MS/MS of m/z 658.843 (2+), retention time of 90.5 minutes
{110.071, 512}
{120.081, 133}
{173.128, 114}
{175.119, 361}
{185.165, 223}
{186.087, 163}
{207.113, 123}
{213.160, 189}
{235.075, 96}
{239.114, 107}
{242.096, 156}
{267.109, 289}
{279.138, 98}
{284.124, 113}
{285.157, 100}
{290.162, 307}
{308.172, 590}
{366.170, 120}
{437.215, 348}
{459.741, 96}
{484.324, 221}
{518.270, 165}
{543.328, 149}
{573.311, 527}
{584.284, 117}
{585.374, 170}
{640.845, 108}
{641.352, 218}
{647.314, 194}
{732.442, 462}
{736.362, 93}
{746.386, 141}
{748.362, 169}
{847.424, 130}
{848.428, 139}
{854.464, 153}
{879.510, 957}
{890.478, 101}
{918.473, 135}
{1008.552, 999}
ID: VLLDQPADVSM(+15.99)L - probable
PTMs: oxidation on M11
Calculated mass: 1315.6694 Da
Bond coverage: 4 of 11
Protein: Hydroxylase (Rv3094c, O05773)
Residues: 365-376
Measured neutral mass: 1315.671 Da
Order taken from the database: V1-L2, L3-Q5, P6-V9, M11-L12
Peak assignments: 185.165: a2, 213.160: b2, 748.362: y7, 366.170: y3, 279.138: y2
Probably co-isolated: GLHEFFTPVLR/2 at m/z 658.36, with 175.119: y1, 308.172: b3, 437.215: b4, 484.324: y4, 584.284: b5, 585.374: y5, 732.442: y6, 879.510: y7, 1008.552: y8

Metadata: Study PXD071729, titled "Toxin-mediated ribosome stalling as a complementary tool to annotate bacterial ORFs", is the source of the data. Sample species: Mycobacterium tuberculosis H37Rv. Enzymatic digestion was performed using trypsin. The instrument in this experiment was Orbitrap Eclipse.